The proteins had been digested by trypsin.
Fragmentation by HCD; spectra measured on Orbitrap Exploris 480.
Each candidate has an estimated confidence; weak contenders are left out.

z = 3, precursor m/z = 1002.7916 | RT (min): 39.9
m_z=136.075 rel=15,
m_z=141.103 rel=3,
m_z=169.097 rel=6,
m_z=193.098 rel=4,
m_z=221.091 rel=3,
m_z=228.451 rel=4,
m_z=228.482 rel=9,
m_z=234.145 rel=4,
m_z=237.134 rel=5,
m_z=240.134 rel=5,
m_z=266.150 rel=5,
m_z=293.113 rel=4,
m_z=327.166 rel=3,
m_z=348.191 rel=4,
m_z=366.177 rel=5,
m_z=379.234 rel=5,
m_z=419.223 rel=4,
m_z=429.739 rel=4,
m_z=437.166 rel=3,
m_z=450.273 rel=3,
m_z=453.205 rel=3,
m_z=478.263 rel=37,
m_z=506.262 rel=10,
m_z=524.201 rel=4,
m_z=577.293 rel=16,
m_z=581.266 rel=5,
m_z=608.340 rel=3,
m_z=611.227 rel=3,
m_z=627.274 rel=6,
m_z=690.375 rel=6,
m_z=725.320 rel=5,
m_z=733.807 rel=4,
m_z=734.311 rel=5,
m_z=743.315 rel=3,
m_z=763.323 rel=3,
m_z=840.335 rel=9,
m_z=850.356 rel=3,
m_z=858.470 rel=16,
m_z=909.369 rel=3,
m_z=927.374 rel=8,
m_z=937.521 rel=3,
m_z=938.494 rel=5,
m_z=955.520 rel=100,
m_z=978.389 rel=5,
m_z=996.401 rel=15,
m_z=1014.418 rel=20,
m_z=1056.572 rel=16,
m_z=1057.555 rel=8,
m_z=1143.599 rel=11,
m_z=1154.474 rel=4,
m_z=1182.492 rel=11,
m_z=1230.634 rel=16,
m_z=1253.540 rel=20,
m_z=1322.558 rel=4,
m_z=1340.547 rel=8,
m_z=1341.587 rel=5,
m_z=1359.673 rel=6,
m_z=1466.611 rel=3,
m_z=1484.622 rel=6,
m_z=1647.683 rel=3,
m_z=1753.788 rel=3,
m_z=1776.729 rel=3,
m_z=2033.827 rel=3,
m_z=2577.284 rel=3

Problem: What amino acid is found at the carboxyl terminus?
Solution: The residue is lysine (K).

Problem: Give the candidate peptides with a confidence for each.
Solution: VHESQGSDSSPAASSGYESSTPPAIASANSK
Certainty: very high

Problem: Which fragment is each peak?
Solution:
immonium Y: 136.075
internal PA-CO: 141.103
internal PA: 169.097
internal GY-CO: 193.098
internal GY: 221.091
y2: 234.145
b2: 237.134
internal PAA: 240.134
internal PPA: 266.150
internal YE: 293.113
internal SPAA: 327.166
y3: 348.191
b3: 366.177
internal PPAI: 379.234
y4: 419.223
y9 2+: 429.739
internal SGYE: 437.166
internal PPAIA: 450.273
b4: 453.205
y10 2+: 478.263
y5: 506.262
y6: 577.293
b5: 581.266
b13 2+: 627.274
y7: 690.375
b7: 725.320
b16-H2O 2+: 733.807
b16-NH3 2+: 734.311
b8: 840.335
y9: 858.470
b9-H2O: 909.369
b9: 927.374
y10-H2O: 937.521
y10-NH3: 938.494
y10: 955.520
b10-H2O: 996.401
b10: 1014.418
y11: 1056.572
y12: 1143.599
b12: 1182.492
y13: 1230.634
b13: 1253.540
b14-H2O: 1322.558
y14: 1359.673
b16-H2O: 1466.611
b16: 1484.622
b17: 1647.683
b18: 1776.729
b21-H2O: 2033.827

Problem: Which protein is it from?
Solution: Zinc finger protein ZIC 3 (ZIC3, O60481), residues 409 to 439.

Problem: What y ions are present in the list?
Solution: y2, y3, y4, y5, y6, y7, y9, y10, y11, y12, y13 and y14.